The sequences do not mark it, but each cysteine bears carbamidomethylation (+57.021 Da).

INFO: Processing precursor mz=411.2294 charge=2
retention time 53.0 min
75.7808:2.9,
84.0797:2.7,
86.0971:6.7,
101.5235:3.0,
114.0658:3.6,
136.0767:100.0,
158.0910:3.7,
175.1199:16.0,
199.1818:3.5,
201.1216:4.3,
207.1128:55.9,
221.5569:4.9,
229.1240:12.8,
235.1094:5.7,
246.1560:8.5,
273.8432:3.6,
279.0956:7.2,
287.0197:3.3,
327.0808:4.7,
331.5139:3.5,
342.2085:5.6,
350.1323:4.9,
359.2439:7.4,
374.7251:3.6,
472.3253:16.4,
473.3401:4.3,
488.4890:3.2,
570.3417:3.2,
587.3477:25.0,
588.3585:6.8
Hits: {"AYDLLAR": 0.99}
Monoisotopic mass: 820.4443 Da | Mass error: -0.1 ppm | Intensity explained: 78% | Backbone bonds with an ion: 5 of 6 | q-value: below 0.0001 | Precursor neutral mass: 820.444 Da
Fragment ions: 86.0971 is imm(L/I); 136.0767 is imm(Y); 158.0910 is y1-NH3; 175.1199 is y1; 207.1128 is a2; 235.1094 is b2; 246.1560 is y2; 279.0956 is YD internal; 342.2085 is y3-NH3; 350.1323 is b3; 359.2439 is y3; 472.3253 is y4; 587.3477 is y5

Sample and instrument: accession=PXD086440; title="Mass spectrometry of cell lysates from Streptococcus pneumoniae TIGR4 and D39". Species listed for the study: Streptococcus pneumoniae TIGR4 and Streptococcus pneumoniae D39. Protease: trypsin. The spectra were recorded on Q Exactive HF.